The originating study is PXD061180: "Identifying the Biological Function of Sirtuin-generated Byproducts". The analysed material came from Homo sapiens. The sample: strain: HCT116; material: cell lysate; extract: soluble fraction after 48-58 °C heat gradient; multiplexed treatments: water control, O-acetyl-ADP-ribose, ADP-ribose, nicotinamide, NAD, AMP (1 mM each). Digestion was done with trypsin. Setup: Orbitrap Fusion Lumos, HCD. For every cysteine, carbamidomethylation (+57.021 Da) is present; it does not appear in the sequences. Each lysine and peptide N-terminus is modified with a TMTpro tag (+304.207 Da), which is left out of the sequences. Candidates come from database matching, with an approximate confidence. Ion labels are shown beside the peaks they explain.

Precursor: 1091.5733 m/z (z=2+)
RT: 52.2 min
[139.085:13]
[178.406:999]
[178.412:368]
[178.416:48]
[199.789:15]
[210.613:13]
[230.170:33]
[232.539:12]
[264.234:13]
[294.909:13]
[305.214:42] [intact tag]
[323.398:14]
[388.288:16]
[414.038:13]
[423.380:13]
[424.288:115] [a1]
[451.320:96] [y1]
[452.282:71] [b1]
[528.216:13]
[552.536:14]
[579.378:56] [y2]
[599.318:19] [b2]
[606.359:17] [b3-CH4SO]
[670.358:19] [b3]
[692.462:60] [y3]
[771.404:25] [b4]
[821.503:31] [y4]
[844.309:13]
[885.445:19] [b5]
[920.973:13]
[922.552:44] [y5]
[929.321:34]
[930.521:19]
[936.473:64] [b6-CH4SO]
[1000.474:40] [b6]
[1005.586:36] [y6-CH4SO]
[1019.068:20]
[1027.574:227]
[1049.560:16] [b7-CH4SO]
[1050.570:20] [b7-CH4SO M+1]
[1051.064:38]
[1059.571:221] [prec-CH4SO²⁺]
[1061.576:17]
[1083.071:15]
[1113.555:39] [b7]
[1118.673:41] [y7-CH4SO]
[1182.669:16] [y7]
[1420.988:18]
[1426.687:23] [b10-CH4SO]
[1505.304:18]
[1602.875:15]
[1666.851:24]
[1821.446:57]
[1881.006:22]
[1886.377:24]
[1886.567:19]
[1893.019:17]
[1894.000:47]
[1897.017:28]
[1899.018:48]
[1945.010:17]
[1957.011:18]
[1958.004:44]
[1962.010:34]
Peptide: FM(+15.99)ATNDLM(+15.99)TELQK [secure]
PTMs: oxidation on M2 and oxidation on M8; Monoisotopic mass: 2181.1307 Da; Intensity explained: 32%; Bonds covered: 12 of 12; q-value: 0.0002; Protein match: Cullin-associated NEDD8-dissociated protein 1 (CAND1, Q86VP6); Protein's organism: Homo sapiens; Neutral mass: 2181.132 Da; Order not shown by the fragments: none